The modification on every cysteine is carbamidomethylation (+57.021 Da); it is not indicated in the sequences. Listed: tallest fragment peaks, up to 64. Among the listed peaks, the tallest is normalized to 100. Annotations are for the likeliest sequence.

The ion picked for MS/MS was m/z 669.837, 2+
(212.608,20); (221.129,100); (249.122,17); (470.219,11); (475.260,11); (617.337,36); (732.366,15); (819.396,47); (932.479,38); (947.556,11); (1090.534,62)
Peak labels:
617.337: y5
732.366: y6
819.396: y7
932.479: y8
1090.534: y10
249.122: b2
221.129: a2
Candidate: TFGTLSDGEQKR (very likely)
PTMs: none | Share of listed intensity explained: 86% | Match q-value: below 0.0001 | Neutral mass: 1337.659 Da

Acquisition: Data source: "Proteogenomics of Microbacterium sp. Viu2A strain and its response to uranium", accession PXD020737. The sample analysed here came from Microbacterium sp. Recorded for this sample: strain: Viu2A. The digestion used trypsin. Which instrument? Q Exactive HF.